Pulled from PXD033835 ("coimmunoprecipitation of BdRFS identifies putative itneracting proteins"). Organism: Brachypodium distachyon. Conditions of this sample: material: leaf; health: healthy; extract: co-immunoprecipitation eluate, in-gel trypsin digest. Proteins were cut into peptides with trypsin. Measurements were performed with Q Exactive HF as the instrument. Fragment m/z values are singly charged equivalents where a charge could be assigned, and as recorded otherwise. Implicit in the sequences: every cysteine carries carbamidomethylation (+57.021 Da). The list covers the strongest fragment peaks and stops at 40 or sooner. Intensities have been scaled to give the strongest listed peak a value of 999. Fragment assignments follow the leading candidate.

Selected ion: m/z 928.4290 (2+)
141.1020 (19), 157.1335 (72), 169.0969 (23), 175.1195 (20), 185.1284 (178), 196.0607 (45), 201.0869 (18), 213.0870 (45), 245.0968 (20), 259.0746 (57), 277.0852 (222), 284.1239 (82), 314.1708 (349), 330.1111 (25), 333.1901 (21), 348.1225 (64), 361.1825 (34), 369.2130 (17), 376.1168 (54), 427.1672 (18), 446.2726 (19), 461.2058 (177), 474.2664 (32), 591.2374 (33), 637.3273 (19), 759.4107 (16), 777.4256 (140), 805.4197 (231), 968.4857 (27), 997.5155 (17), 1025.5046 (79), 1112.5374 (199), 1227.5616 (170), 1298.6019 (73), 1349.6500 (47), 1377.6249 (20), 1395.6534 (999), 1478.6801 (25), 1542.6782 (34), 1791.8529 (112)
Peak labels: y1 175.12 | y3 361.18 | y4 474.27 | y5 637.33 | y7 805.42 | y8 968.49 | y9 1025.50 | y10 1112.54 | y11 1227.56 | y12 1298.60 | y13 1395.65 | y14 1542.68 | b2 185.13 | b3 314.17 | b4 461.21 | a2 157.13 | int. PA-CO 141.10 | int. PA 169.10 | int. AE 201.09 | int. M(ox)P 245.10 | int. EM(ox)-H2O 259.07 | int. EM(ox) 277.09 | int. PAD 284.12 | int. AEM(ox)-H2O 330.11 | int. AEM(ox) 348.12 | int. PADSGY 591.24
Proposed peptides:
* LAEM(ox)PADSGYPAYLAS(fo)R | 85%
Molecular formula: C81H122N20O28S
Calculated mass: 1854.8458 Da
Cleavages seen: 13 of 16
Source protein: V-type proton ATPase catalytic subunit A (LOC100842214, I1GVU2)
Protein's organism: Brachypodium distachyon
Precursor neutral mass: 1854.843 Da
Stretches of unproven order: L1-A2, P11-A12, A15-S16